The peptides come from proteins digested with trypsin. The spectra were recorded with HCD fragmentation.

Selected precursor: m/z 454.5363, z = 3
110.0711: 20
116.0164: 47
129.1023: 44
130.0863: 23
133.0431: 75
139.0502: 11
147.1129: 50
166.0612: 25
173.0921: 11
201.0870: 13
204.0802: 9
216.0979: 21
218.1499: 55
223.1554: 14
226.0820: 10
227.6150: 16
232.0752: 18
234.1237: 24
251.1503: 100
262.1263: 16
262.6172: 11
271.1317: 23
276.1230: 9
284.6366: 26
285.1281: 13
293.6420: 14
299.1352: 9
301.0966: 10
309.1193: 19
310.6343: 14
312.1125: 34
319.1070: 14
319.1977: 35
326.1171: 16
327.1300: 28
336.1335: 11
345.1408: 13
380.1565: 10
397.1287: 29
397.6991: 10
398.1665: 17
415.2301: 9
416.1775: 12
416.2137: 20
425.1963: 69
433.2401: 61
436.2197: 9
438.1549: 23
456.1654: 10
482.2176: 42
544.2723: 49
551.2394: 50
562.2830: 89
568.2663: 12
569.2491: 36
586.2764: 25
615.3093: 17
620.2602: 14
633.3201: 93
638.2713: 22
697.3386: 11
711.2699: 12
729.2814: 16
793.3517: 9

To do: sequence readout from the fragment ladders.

The precursor m/z of 454.5363 at charge 3+ translates to a neutral mass of 1360.587 Da.

y ions read from the C-terminal end; the starting point is water plus a proton (19.018):
y1 147.1129: +128.0951 = K
y2 218.1499: +71.0370 = A
y3 319.1977: +101.0478 = T
y4 433.2401: +114.0424 = N
y5 562.2830: +129.0429 = E
y6 633.3201: +71.0371 = A
y7 793.3517: +160.0316 = C(+57.02)
From the final y ion to the full peptide (MH+): 568.24 = an unassigned stretch

b ions: N-terminus first, starting mass one proton (1.007):
b 425.1963: +424.1890 = an unassigned stretch
b 482.2176: +57.0213 = G
b 569.2491: +87.0315 = S
b 729.2814: +160.0323 = C(+57.02)

Sequence with mass gaps: <424.1890>GSC[Carbamidomethyl]AENTAK.

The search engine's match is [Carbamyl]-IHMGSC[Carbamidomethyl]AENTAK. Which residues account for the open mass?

[Carbamyl]-IHM accounts for the 424.1890 gap (calc. 424.189).
Whole peptide: calculated 1360.586 Da, measured 1360.587.

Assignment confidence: 99%
Matched peaks: 110.0711 is H immonium, 129.1023 is a1, 130.0863 is y1-NH3, 133.0431 is C(cam) immonium, 147.1129 is y1, 173.0921 is int(TA), 201.0870 is int(AE), 204.0802 is int(C[Carbamidomethyl]A-CO), 216.0979 is int(NT), 218.1499 is y2, 232.0752 is int(C[Carbamidomethyl]A), 276.1230 is b5-H2O^2+, 285.1281 is b5^2+, 301.0966 is int(SC[Carbamidomethyl]A-H2O), 319.1070 is int(SC[Carbamidomethyl]A), 319.1977 is y3, 327.1300 is int(ENT-H2O), 345.1408 is int(ENT), 415.2301 is y4-H2O, 416.1775 is int(AENT), 416.2137 is y4-NH3, 425.1963 is b3, 433.2401 is y4, 482.2176 is b4, 544.2723 is y5-H2O, 551.2394 is b5-H2O, 562.2830 is y5, 569.2491 is b5, 615.3093 is y6-H2O, 633.3201 is y6, 711.2699 is b6-H2O, 729.2814 is b6, 793.3517 is y7